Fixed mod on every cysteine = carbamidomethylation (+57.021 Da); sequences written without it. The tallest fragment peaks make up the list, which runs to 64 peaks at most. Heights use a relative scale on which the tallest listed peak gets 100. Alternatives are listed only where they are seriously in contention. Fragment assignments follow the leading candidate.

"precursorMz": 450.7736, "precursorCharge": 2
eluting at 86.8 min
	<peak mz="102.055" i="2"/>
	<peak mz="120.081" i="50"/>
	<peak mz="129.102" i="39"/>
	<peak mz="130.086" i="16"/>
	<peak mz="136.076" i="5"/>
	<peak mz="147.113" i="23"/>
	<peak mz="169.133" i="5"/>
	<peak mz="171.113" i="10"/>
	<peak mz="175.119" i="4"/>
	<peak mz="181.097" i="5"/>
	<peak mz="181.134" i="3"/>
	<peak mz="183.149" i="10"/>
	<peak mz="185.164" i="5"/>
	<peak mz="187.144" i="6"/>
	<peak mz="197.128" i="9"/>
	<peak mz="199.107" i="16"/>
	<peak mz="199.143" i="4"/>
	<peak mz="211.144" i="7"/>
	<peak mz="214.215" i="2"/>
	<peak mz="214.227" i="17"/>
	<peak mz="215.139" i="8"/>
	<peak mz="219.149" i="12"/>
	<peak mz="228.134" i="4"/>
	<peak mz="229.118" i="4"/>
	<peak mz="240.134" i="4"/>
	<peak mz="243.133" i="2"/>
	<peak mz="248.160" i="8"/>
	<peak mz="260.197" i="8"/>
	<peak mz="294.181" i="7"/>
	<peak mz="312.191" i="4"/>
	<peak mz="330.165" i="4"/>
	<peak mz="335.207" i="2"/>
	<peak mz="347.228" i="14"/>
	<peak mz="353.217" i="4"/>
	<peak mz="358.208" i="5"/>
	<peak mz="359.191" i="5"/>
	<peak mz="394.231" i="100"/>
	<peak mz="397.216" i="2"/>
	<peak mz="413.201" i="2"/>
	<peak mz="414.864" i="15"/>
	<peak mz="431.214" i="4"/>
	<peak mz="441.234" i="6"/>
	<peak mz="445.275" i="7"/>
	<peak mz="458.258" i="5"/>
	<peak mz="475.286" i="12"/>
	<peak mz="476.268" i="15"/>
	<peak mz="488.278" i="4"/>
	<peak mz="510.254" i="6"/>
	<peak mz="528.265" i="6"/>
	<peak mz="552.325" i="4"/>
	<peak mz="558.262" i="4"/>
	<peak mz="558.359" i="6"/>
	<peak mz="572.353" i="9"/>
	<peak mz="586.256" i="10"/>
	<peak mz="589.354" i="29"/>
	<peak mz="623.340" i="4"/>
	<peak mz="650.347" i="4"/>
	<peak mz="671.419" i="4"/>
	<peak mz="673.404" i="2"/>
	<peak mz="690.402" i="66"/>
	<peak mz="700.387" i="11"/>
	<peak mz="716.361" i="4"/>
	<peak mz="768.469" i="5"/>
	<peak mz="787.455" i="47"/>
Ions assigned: y1 +K at 147.113, y2 +L at 260.197, y3 +S at 347.228, y4 +E at 476.268, y5 +I at 589.354, y6 +T at 690.402, y7 +P at 787.455, y7^2 at 394.231, b2 +IP at 211.144, b3 +T at 312.191, y1-18 at 129.102, y1-17 at 130.086, y4-18 at 458.258, b3-18 at 294.181, b6-18 at 623.340, a2 at 183.149, PT-28 internal at 171.113, PT-18 internal at 181.097, TI-28 internal at 187.144, TI-18 internal at 197.128, PT internal at 199.107, TI internal at 215.139, IE internal at 243.133, IES internal at 330.165, TIES internal at 431.214, PTIE internal at 441.234, PTIES internal at 528.265, imm. E at 102.055
Candidate peptides:
#1 IPTIESLK [99%]
Modifications: none; Molecular formula: C41H73N9O13; Calculated mass: 899.5328 Da; Error: -0.2 ppm; Bond coverage: 7 of 7; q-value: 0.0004; From protein: Pilin biogenesis (NAMH_1109, B9LA48); Position in protein: 105-112; Neutral mass: 899.533 Da; Order taken from the database: none

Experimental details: Organism: Nautilia sp. PV-1. Sample details: strain: PV-1; material: cells; genome: NZ_CP026530. Digest: trypsin. Run on Q Exactive HF.